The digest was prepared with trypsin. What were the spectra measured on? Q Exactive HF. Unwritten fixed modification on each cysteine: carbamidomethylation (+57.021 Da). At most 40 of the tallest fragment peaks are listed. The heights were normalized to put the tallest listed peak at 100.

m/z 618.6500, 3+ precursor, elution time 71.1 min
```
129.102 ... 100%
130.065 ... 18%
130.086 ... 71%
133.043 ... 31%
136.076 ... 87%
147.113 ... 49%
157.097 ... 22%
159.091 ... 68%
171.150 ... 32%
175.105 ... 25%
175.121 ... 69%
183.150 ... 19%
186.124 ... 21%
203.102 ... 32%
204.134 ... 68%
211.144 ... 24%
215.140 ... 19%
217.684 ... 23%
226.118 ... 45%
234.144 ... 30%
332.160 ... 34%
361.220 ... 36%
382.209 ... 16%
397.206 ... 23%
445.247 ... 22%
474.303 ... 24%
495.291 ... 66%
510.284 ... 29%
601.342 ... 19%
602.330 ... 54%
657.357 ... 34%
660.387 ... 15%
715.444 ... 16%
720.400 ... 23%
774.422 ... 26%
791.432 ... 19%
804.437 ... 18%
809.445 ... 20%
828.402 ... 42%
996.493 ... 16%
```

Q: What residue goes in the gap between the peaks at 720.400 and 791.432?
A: Peak-to-peak difference 71.032; matches alanine (A), residue mass 71.037.

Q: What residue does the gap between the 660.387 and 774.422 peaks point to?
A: Observed difference: 114.035. Matching residue: asparagine (N). Residue mass: 114.043.

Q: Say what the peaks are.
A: y1+ +K 147.113; y2+ +G 204.134; y3+ +R(+0.98) 361.220; y4+ +L 474.303; y5+ +W 660.387; y6+ +N 774.422; b2+ +LP 211.144; b5+ +VAN 495.291; b7+ +PQ 720.400; b8+ +A 791.432; y1-H2O+ 129.102; y1-NH3+ 130.086; y2-H2O+ 186.124; a2+ 183.150; int(PVAN) 382.209; Imm-C(cam) 133.043; Imm-W 159.091

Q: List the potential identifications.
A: LPVANPQACENWLR(+0.98)GK, fairly high, 90%

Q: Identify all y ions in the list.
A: y1, y2, y3, y4, y5 and y6.

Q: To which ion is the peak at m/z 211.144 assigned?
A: Ion b2+ is the peak at m/z 211.144: the first 2 residues (LP), charge 1+.

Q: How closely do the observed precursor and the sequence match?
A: +1.5 ppm, based on a calculated m/z of 618.6491.